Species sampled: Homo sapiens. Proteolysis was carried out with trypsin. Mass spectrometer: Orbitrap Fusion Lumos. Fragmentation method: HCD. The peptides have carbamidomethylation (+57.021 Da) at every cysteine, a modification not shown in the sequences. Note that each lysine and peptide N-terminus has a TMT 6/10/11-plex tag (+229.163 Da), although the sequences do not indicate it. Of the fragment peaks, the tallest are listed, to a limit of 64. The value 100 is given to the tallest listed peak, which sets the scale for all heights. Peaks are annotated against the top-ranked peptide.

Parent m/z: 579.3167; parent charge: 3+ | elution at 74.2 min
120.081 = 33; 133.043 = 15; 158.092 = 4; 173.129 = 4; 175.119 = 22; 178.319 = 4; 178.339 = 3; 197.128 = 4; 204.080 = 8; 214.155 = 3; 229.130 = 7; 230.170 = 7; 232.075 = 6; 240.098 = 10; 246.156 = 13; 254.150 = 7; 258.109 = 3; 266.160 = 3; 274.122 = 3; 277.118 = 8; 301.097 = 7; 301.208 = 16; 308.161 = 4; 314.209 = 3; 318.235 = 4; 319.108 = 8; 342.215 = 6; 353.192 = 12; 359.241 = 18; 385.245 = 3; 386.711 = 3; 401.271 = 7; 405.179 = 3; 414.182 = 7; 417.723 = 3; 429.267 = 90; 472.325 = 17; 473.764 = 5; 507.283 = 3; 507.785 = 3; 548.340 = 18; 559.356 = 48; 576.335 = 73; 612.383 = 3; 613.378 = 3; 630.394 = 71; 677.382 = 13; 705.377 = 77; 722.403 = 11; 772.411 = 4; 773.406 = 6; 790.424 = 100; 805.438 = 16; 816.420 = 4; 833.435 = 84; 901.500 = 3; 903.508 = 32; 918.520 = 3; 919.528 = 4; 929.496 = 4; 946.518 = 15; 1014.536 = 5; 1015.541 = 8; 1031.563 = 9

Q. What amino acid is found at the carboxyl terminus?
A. Arginine (R)

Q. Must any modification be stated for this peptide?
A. Nope.

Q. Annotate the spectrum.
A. 120.081: imm F, 133.043: imm C(cam), 158.092: y(1)-NH3, 175.119: y(1), 204.080: int. CA-CO, 229.130: y(2)-NH3, 230.170: tag ion, 232.075: int. CA, 240.098: int. EQ-H2O, 246.156: y(2), 258.109: int. EQ, 274.122: int. LC, 277.118: int. FE, 301.097: int. CAS-H2O, 301.208: b(1), 314.209: int. SLL, 319.108: int. CAS, 342.215: y(3)-NH3, 359.241: y(3), 385.245: int. ASLL, 386.711: y(7)-H2O(2+), 401.271: a(2), 405.179: int. QFE, 429.267: b(2), 472.325: y(4), 507.283: y(9)-H2O(2+), 507.785: y(9)-H2O(2+) isotope, 548.340: a(3), 559.356: y(5), 576.335: b(3), 612.383: y(6)-H2O, 630.394: y(6), 677.382: a(4), 705.377: b(4), 772.411: y(7)-H2O, 790.424: y(7), 805.438: a(5), 833.435: b(5), 903.508: y(8), 918.520: a(6), 919.528: a(6) isotope, 929.496: b(6)-NH3, 946.518: b(6), 1014.536: y(9)-NH3, 1031.563: y(9)

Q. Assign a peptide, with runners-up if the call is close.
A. AQFEQLCASLLAR - 0.99